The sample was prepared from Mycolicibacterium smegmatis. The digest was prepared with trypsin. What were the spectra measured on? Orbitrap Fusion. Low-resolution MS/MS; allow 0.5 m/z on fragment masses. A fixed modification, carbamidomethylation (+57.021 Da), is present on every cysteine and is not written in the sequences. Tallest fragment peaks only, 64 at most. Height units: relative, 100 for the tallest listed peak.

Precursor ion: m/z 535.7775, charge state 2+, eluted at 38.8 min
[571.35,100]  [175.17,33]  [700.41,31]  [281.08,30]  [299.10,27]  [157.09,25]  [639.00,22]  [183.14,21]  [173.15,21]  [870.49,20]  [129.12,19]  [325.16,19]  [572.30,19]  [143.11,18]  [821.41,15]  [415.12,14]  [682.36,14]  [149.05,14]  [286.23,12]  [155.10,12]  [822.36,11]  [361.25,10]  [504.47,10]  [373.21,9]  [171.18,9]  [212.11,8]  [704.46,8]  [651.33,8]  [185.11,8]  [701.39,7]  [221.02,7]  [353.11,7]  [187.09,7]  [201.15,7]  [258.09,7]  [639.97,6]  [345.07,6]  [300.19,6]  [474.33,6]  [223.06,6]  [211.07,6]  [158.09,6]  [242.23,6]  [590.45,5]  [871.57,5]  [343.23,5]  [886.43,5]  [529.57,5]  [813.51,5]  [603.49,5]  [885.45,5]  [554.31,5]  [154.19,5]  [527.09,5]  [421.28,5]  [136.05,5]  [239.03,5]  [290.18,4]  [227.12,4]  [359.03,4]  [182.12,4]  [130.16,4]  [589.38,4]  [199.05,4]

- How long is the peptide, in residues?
  The peptide is 10 residues long.

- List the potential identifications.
  EAGLEPLADR
Estimated probability: 99%

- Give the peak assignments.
  175.17 -> y1, 290.18 -> y2, 361.25 -> y3, 474.33 -> y4, 571.35 -> y5, 286.23 -> y5++, 700.41 -> y6, 813.51 -> y7, 870.49 -> y8, 201.15 -> b2, 258.09 -> b3, 157.09 -> y1-H2O, 554.31 -> y5-NH3, 682.36 -> y6-H2O, 183.14 -> b2-H2O, 173.15 -> a2, 572.30 -> y5 iso1, 701.39 -> y6 iso1, 871.57 -> y8 iso1

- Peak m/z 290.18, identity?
  Peak at m/z 290.18, assigned y2: the last 2 residues (DR), charge 1+.